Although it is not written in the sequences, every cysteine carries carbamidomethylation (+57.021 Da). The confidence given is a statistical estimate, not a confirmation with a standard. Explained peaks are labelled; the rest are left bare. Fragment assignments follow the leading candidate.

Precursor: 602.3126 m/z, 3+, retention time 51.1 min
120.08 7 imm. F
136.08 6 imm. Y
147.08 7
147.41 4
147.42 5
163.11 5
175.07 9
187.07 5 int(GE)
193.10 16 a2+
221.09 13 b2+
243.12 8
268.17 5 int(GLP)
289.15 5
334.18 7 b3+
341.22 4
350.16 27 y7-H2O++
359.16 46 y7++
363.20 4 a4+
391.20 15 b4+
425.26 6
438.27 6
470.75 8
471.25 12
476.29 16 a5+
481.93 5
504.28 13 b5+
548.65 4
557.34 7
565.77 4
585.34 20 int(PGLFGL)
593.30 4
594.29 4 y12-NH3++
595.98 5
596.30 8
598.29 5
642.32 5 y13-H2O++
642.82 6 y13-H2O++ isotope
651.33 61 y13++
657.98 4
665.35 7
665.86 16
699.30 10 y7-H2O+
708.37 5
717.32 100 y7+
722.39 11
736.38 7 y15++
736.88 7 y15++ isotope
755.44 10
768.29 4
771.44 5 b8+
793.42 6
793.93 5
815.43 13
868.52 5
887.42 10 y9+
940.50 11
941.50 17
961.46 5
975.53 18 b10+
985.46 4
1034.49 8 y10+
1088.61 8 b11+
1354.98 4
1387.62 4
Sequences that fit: {"GYIGLPGLFGLPGSDGER": "90%"}
Mods: none; Formula: C82H125N21O25; Calculated mass: 1803.9155 Da; Precursor error: +0.2 ppm; Share of listed intensity explained: 64%; Cleavages seen: 8 of 17; Measured neutral mass: 1803.916 Da; Order taken from the database: G1-Y2, P6-L8, P12-R18

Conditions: Conditions of this sample: run type: standard. Fragmentation was carried out by HCD. The sample consists of synthetic peptides.